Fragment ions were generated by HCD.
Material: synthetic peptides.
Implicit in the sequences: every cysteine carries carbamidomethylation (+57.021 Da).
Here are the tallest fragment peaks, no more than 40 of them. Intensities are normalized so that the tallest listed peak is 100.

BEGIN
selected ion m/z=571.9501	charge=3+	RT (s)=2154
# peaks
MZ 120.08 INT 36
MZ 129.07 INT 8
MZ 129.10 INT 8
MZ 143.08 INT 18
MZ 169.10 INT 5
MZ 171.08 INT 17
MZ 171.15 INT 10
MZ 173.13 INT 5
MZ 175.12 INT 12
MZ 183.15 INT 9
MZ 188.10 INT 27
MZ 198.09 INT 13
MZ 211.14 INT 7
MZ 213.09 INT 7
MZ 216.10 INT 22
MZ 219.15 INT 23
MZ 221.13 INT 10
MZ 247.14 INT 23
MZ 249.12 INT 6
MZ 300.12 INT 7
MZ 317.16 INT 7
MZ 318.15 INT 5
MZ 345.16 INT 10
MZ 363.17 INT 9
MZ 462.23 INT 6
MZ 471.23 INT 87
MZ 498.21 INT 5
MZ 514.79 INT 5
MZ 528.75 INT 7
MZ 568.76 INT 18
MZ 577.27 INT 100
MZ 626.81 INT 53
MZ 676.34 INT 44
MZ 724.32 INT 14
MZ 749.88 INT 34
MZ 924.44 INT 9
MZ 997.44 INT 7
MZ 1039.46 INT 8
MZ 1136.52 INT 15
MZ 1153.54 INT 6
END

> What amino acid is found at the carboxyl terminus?
R, arginine.

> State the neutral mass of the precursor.
First m/z − 1.00728, then × 3: 1712.828 Da.

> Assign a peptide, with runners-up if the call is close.
NTFVVPDSISRYCR
Confidence: 0.99

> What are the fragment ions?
[(120.08, "F immonium"), (175.12, "y1"), (188.10, "a2"), (198.09, "b2-H2O"), (213.09, "int. PD"), (216.10, "b2"), (219.15, "int. FV-CO"), (221.13, "int. TF-CO"), (247.14, "int. FV"), (249.12, "int. TF"), (300.12, "int. PDS"), (345.16, "b3-H2O"), (363.17, "b3"), (462.23, "b4"), (471.23, "y7^2"), (498.21, "y3"), (528.75, "y8^2"), (568.76, "y9-NH3^2"), (577.27, "y9^2"), (626.81, "y10^2"), (676.34, "y11^2"), (724.32, "y5-NH3"), (749.88, "y12^2"), (924.44, "y7-NH3"), (1039.46, "y8-NH3"), (1136.52, "y9-NH3"), (1153.54, "y9")]

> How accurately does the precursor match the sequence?
Theoretical m/z 571.9508; mass error -1.1 ppm.

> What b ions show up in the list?
b2, b3 and b4.

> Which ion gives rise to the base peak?
Ion y9^2 is the peak at m/z 577.27: the last 9 residues (PDSISRYCR), charge 2+.